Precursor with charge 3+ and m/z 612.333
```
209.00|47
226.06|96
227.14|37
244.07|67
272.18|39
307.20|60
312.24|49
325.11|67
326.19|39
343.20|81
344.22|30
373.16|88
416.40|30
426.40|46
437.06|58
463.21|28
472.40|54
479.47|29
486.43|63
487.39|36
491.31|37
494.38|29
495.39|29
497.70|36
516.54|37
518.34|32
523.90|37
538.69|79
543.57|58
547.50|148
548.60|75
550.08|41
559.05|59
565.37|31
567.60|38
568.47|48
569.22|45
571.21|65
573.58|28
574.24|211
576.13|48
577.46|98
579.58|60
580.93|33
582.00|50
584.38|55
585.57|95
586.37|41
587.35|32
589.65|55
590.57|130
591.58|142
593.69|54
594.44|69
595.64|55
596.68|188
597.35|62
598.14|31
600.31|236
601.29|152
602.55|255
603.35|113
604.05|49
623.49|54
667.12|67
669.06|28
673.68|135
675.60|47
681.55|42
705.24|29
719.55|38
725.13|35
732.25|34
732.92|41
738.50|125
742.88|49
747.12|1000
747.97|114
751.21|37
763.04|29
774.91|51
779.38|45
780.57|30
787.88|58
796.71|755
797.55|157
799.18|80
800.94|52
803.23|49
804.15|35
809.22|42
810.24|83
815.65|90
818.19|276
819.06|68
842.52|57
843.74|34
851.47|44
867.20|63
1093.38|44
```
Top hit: DKVFLFYAIDHITPR
Conf.: 0.99
Elemental formula: C88H131N21O22
Intensity explained: 33%
Bond coverage: 9 of 14
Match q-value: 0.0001
Neutral mass: 1833.977 Da
Order not fixed by the main ion series: L5-I9, P14-R15
Explained peaks: 226.06 = b2-H2O, 244.07 = b2, 272.18 = y2, 343.20 = b3, 373.16 = y3, 486.43 = y4, 574.24 = y14+++, 623.49 = y5, 673.68 = y11++, 738.50 = y6, 747.12 = y12++, 796.71 = y13++

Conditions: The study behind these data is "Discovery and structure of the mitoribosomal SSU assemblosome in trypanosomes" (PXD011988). In terms of species, the sample is from Trypanosoma brucei brucei TREU927. The sample: strain: TREU927; material: affinity-purified mitoribosomal small subunit assembly intermediate. For digestion, trypsin was used. The instrument used was LTQ Orbitrap Elite. MS2 resolution: low (0.5 m/z tolerance).